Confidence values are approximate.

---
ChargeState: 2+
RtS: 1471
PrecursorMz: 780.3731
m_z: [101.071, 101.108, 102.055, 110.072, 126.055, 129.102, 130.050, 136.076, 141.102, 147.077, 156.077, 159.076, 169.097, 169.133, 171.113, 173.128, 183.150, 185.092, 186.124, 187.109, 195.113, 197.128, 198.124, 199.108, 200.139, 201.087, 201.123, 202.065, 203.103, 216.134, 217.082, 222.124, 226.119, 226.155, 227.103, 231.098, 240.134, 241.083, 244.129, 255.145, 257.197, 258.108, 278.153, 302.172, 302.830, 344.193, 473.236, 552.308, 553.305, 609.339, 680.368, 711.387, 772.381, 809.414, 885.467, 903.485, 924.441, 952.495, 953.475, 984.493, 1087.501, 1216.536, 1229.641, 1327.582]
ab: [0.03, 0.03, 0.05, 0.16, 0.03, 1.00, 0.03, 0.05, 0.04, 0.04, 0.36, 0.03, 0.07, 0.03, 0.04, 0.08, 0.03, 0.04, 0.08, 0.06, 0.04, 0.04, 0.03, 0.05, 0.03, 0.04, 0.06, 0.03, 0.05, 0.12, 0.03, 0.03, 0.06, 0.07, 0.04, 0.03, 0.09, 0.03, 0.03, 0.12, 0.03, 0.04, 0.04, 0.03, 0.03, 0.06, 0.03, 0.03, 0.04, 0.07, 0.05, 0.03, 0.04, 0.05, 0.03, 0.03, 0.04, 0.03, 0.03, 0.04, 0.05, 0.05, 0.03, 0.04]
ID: SKQEYDEAGPSIVH (prob. 99%)
Share of listed intensity explained: 37%
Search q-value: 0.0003
Observed mass: 1558.732 Da
Order taken from the database: S1-K2, P10-I12
Fragment matches: 101.071 -> immonium Q, 101.108 -> immonium K, 102.055 -> immonium E, 110.072 -> immonium H, 136.076 -> immonium Y, 156.077 -> y(1), 198.124 -> b(2)-H2O, 199.108 -> b(2)-NH3, 216.134 -> b(2), 226.119 -> AGP internal, 255.145 -> y(2), 258.108 -> EAG internal, 344.193 -> b(3), 473.236 -> b(4), 552.308 -> y(5), 609.339 -> y(6), 680.368 -> y(7), 809.414 -> y(8), 924.441 -> y(9), 1087.501 -> y(10), 1216.536 -> y(11), 1327.582 -> y(12)-NH3

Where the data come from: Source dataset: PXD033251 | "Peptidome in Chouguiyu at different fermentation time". Sample from Siniperca chuatsi. The analysis was done without digesting the sample with a protease. The measurements used Q Exactive HF as the mass spectrometer and HCD for fragmentation.